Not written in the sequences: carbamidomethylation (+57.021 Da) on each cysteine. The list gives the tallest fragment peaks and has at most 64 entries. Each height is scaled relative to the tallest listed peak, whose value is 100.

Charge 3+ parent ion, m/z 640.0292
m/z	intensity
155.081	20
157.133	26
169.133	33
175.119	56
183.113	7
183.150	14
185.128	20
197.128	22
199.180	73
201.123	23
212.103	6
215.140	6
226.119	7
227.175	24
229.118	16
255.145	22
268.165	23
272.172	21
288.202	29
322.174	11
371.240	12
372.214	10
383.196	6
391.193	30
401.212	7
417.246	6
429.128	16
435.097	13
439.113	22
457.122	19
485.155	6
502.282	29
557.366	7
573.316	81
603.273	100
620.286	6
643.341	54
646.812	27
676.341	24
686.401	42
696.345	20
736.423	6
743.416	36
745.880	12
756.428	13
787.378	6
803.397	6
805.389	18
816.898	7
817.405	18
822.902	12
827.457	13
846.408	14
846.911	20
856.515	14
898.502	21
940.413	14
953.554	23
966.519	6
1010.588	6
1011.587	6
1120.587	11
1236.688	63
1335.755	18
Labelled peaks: y1 175.119, y6 743.416, a2 157.133, y8 953.554, b2 185.128, y7 856.515, y6++ 372.214
Proposed peptides:
#1 ALVEDGIPVAPLPFLPNR	85%
PTMs: none; Share of listed intensity explained: 14%; Bond coverage: 5 of 17; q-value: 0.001; Protein: DUF1178 family protein (SPO3052, Q5LP00); Location: 121-138; Taxon: Ruegeria pomeroyi; Measured neutral mass: 1917.066 Da
Probably mixed in: ATGPVVIEAAGPGLLAMVPR/3 at m/z 640.36, with y2 272.172, y3 371.240, y4 502.282, y5 573.316, y6 686.401, b11 966.519, y10 1010.588

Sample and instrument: The study covers Alteromonas macleodii and Ruegeria pomeroyi DSS-3. Experimental condition: strain: DSS-3; material: cells; medium: acetate. Enzyme used for proteolysis: trypsin. The instrument used was Orbitrap Fusion.